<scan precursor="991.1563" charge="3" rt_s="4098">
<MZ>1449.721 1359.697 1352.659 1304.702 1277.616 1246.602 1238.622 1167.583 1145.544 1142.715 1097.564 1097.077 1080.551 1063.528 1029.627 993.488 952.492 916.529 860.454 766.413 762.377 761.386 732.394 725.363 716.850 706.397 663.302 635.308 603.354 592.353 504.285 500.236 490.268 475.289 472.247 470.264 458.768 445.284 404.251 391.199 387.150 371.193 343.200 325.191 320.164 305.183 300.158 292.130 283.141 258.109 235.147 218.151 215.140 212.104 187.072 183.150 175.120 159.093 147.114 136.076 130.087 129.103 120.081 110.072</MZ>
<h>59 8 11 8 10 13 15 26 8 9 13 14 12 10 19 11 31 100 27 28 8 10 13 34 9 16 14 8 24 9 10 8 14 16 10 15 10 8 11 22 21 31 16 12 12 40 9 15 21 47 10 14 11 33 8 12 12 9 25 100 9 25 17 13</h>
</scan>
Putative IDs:
1. VYGAVLEQPSSDLYPNASQWYQAVSAK (high, 99%)
Modifications: none; Molecular formula: C135H199N33O43; Theoretical neutral mass: 2970.4400 Da; Bond coverage: 20 of 26; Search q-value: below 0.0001; Measured neutral mass: 2970.447 Da; Order not fixed by the main ion series: V1-G3, P9-D12, Y21-Q22
Peak identities: 136.076 [Y immonium], 1449.721 [y13], 258.109 [EQ internal], 305.183 [y3], 725.363 [y13++], 212.104 [PN internal], 371.193 [LEQ internal], 952.492 [y8], 766.413 [y7], 860.454 [b8], 1167.583 [y10], 129.103 [y1-H2O], 147.114 [y1], 603.354 [b6], 391.199 [b4], 283.141 [PNA internal], 387.150 [PSSD internal], 475.289 [y5], 1238.622 [y11], 470.264 [VLEQ internal], 292.130 [YQ internal], 218.151 [y2], 490.268 [b5], 663.302 [PSSDLY internal], 1246.602 [b12], 732.394 [b7], 1080.551 [y9], 320.164 [b3], 404.251 [y4], 1352.659 [y12], 235.147 [a2], 1063.528 [y9-NH3], 159.093 [W immonium], 130.087 [y1-NH3], 716.850 [y13-NH3++], 500.236 [PSSDL internal], 1359.697 [b13]

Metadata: enzyme=trypsin. Precursor fragmentation: HCD.